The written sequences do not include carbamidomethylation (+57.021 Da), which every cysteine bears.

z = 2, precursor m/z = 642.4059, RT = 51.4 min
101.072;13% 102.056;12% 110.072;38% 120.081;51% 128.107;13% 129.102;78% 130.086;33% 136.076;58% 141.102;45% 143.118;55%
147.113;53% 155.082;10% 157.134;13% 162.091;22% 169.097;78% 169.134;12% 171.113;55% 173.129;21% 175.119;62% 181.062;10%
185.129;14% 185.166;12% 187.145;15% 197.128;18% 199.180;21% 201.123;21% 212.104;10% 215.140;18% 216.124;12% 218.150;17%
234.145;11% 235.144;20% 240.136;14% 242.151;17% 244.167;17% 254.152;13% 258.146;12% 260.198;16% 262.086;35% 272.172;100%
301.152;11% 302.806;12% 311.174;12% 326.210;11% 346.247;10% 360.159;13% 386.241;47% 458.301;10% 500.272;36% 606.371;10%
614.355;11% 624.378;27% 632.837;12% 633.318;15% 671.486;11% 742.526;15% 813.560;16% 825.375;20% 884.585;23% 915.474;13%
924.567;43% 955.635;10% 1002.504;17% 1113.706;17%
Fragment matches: y1 +K = 147.113; y2 +A = 218.150; y3 +K = 346.247; y6 +LVL = 671.486; y7 +A = 742.526; y8 +A = 813.560; y10 +AA = 955.635; y12 +AS = 1113.706; b2 +AV = 171.113; b3 +A = 242.151; y1-H2O = 129.102; y1-NH3 = 130.086; y2-NH3 = 201.123; b4-H2O = 311.174; a2 = 143.118; VAS-H2O internal = 240.136; VAS internal = 258.146; ASAA internal = 301.152
Putative peptide: AVASAAAALVLKAK [99%]
Modifications: none
Molecular formula: C58H106N16O16
Explained intensity: 29%
Cleavages seen: 9 of 13
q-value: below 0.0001
Protein: Talin-1 (Tln1, P26039)
Protein's organism: Mus musculus

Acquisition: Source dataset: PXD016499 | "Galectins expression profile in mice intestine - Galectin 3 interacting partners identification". The origin of the sample is Mus musculus. Sample conditions: strain: C57BL/6; material: jejunum enterocytes. Proteolysis: trypsin. Fragmentation used: HCD.